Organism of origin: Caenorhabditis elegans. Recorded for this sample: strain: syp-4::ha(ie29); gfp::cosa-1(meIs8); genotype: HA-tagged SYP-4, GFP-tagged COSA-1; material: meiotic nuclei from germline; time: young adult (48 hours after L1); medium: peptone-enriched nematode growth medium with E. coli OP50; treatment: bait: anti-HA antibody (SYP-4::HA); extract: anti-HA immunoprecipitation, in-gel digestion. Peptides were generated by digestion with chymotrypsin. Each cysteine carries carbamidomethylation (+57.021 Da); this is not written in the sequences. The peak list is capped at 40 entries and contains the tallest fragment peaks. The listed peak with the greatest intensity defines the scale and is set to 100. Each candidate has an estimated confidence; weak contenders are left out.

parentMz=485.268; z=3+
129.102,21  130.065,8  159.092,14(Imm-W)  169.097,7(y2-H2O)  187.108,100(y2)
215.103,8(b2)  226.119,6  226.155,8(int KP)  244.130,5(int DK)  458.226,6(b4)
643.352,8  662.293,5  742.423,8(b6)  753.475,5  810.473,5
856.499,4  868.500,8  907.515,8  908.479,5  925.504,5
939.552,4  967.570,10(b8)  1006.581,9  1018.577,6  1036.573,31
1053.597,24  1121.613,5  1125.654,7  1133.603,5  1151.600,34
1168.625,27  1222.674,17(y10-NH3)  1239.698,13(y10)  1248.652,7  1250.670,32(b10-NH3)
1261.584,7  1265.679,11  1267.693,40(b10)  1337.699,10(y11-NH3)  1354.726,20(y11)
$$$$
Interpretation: VDKDRKPKWNPA, probability 0.99
Explained intensity: 53% | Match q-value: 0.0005 | Source protein: 3-hydroxyisobutyryl-CoA hydrolase, mitochondrial (hach-1, Q19278) | Position in protein: 350-361